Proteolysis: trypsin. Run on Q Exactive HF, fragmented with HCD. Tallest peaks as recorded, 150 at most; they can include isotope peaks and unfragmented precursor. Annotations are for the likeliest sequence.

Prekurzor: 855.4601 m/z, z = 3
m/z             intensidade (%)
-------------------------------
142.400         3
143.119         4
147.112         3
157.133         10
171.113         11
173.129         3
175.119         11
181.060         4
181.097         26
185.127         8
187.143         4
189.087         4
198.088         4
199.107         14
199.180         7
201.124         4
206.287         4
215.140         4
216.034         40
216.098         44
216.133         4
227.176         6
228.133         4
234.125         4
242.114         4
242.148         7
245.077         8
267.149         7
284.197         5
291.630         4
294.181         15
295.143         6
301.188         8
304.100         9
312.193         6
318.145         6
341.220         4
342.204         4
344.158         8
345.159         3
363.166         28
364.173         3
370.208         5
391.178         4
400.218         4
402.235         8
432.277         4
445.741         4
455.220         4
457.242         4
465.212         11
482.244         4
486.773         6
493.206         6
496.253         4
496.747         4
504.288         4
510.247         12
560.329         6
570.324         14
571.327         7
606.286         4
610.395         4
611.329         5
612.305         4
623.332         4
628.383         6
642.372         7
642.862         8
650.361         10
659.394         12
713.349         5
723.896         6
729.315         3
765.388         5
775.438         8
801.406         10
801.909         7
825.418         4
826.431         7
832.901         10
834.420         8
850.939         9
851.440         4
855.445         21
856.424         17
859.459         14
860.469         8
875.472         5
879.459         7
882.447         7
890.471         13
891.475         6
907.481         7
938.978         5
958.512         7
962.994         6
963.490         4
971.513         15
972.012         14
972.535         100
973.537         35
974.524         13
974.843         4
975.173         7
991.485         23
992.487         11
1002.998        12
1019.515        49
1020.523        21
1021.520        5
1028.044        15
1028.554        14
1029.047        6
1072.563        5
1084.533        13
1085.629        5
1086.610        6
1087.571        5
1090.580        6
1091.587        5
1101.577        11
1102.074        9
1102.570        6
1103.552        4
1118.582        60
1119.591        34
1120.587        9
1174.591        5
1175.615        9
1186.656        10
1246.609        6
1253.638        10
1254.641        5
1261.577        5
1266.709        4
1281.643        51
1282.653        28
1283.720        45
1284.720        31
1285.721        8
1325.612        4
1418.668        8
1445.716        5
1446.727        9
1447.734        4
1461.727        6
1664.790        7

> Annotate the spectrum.
147.112 -> y1 +K, 432.277 -> y4 +TAI, 560.329 -> y5 +Q, 875.472 -> y8 +TDV, 972.535 -> y9 +P, 486.773 -> y9^2+, 1085.629 -> y10 +L, 1186.656 -> y11 +T, 1283.720 -> y12 +P, 642.372 -> y12^2+, 723.896 -> y13^2+ +Y, 628.383 -> b6, 775.438 -> b7 +F, 890.471 -> b8 +D, 445.741 -> b8^2+, 1019.515 -> b9 +E, 1118.582 -> b10 +V, 1281.643 -> b11 +Y, 1002.998 -> b18^2+, 1266.709 -> y12-17, 1101.577 -> b10-17, 1461.727 -> b13-18, 294.181 -> int(PTL-18), 312.193 -> int(PTL), 400.218 -> int(VQTA), 891.475 -> b8 13C, 973.537 -> y9 13C, 1020.523 -> b9 13C, 1021.520 -> b9 13C2, 1119.591 -> b10 13C, 1120.587 -> b10 13C2, 1282.653 -> b11 13C, 1284.720 -> y12 13C, 1285.721 -> y12 13C2

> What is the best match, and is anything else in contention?
RLLSSAFDEVYPTLPTDVQTAIK
Match confidence: near certain
Runners-up: none close

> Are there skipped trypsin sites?
1 altogether: after R1.

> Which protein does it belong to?
Importin 5 (IPO5, A0ABI0P597), residues 68 to 90.

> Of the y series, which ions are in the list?
y1, y4, y5, y8, y9, y10, y11, y12 and y13.

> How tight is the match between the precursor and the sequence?
Using the theoretical m/z of 855.4584, one obtains an error of +2.0 ppm.